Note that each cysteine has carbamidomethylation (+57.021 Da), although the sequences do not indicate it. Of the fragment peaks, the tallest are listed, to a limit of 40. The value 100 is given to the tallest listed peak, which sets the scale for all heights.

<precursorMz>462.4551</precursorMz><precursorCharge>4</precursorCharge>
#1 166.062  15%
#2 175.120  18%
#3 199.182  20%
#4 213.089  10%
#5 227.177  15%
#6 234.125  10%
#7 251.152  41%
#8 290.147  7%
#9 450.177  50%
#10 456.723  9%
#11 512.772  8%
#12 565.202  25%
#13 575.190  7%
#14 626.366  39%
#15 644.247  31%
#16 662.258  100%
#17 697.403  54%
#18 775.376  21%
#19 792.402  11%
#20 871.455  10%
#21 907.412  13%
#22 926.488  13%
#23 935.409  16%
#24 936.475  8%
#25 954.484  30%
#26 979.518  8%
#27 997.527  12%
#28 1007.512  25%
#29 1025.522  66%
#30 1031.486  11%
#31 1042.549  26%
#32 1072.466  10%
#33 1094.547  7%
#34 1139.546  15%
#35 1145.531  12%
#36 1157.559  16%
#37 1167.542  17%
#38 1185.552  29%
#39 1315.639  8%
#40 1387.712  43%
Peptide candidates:
1) IHTGERPYACPDCDR (0.99)
Chemical formula: C75H115N25O26S2
Explained intensity: 56%
Backbone bonds with an ion: 8 of 14
Source protein: DNA-binding protein REPIN1 (REPIN1, Q9BWE0)
Peaks accounted for: 175.120 = y1, 290.147 = y2, 450.177 = y3, 565.202 = y4, 662.258 = y5, 251.152 = b2, 954.484 = b8, 1025.522 = b9, 1185.552 = b10, 644.247 = y5-H2O, 936.475 = b8-H2O, 1007.512 = b9-H2O, 1167.542 = b10-H2O, 926.488 = a8, 997.527 = a9, 1157.559 = a10, 213.089 = int(PD)

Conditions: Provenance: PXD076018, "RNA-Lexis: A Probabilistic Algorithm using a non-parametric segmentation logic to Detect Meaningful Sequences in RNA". Material from Homo sapiens was analysed. Digested with trypsin. Instrument = Orbitrap Exploris 480. Fragment peaks have been charge-reduced to 1+ wherever their charge could be determined.